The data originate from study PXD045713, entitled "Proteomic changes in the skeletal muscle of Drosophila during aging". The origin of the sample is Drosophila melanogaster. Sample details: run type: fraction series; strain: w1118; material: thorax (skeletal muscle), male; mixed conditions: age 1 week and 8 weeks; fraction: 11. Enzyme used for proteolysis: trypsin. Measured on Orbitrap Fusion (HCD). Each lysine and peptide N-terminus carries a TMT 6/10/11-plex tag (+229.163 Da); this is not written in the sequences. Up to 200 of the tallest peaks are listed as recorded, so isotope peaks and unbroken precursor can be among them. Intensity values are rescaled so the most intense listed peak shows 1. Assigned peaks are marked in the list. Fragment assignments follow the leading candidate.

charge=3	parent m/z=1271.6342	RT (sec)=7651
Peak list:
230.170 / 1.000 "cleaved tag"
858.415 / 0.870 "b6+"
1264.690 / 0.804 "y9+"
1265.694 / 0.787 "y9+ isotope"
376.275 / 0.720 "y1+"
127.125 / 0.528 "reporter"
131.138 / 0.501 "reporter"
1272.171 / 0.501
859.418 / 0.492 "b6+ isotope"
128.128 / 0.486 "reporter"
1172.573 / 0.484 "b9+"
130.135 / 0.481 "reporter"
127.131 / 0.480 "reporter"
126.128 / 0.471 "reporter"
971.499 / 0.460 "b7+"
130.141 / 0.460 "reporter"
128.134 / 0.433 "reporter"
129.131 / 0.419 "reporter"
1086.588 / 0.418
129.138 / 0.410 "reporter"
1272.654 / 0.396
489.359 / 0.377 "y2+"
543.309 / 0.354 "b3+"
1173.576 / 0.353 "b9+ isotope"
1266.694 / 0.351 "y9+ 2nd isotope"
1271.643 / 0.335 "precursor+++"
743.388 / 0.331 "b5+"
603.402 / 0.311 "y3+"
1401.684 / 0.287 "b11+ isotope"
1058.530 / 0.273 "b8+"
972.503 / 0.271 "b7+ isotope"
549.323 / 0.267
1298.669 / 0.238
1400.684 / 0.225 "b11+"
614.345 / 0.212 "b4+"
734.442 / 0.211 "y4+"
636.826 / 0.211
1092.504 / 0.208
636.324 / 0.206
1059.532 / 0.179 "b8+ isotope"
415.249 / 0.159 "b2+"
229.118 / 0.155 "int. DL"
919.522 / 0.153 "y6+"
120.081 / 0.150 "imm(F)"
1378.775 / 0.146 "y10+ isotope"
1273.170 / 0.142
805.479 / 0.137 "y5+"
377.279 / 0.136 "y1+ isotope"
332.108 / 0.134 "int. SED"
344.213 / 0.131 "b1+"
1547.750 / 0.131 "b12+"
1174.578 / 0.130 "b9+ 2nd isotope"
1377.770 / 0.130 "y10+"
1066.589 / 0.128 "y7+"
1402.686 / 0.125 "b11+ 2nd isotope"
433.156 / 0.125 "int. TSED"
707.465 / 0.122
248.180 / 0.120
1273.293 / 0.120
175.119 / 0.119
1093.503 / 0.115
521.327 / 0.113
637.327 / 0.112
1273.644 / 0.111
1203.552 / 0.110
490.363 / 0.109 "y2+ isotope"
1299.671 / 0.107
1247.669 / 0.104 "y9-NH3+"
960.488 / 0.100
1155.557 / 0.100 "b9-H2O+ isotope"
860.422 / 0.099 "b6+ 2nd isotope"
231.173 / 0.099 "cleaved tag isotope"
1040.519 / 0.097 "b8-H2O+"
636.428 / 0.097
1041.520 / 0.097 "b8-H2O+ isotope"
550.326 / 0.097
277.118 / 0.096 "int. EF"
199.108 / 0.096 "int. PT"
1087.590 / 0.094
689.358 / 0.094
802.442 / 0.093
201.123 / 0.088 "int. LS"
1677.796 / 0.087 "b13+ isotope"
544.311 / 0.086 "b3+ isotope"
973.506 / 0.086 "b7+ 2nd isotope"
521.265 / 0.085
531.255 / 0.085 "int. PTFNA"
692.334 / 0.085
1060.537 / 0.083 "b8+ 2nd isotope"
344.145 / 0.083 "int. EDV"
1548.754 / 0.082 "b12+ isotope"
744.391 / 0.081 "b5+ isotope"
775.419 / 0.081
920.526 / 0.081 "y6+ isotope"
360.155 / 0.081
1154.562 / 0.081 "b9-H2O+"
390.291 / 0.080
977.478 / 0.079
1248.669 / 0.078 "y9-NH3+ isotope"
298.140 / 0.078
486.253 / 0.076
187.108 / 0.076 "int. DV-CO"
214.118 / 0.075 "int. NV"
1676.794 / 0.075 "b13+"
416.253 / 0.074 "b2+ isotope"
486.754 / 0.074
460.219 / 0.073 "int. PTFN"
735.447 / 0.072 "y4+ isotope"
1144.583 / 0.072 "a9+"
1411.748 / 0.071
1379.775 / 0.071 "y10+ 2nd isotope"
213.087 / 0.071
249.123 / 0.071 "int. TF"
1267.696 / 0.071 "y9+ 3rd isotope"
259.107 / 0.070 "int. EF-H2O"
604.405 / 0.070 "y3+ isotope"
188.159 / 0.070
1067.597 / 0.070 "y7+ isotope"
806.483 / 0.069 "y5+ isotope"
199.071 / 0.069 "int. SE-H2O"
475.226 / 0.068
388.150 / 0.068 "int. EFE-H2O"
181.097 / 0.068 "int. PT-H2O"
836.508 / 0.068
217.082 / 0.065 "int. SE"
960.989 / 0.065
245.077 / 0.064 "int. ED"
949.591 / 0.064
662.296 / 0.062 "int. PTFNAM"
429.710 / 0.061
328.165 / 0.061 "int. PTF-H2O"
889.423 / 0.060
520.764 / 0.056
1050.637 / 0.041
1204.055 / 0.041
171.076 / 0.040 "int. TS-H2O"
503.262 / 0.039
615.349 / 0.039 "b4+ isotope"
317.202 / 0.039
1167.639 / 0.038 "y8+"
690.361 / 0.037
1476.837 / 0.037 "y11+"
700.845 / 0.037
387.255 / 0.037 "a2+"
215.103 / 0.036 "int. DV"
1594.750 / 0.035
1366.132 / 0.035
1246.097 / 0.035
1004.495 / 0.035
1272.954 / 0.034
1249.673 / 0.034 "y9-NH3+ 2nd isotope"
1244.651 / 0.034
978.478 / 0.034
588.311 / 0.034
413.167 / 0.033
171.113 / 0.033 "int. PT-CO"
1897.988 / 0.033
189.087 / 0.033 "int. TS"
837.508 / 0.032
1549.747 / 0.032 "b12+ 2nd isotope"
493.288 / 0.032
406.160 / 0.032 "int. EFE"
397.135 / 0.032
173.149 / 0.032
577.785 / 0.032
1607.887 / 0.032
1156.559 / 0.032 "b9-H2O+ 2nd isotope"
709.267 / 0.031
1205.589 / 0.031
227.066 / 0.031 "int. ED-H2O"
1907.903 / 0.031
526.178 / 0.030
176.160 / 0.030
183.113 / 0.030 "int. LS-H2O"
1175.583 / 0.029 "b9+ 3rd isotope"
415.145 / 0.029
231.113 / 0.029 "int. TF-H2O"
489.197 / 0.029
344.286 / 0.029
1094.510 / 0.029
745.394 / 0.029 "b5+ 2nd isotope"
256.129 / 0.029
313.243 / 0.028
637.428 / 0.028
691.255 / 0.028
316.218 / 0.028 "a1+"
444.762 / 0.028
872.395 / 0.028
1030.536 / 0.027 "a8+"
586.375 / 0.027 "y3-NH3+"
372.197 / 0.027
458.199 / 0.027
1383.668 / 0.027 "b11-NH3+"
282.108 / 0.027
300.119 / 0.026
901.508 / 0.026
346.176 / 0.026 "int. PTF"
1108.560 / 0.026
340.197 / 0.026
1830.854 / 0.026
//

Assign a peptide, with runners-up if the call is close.
NAQAEDLSNVEFETSEDVEVIPTFNAMNLK (99%)

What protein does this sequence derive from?
Eukaryotic initiation factor 4A-III (CG7483, Q9VHS8), residues 5 to 34.

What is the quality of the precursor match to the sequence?
The expected m/z is 1271.6362, making the error -1.6 ppm.

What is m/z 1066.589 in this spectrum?
At m/z 1066.589: y7+, corresponding to the last 7 residues (FNAMNLK), charge 1+.

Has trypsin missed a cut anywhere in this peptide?
None were missed.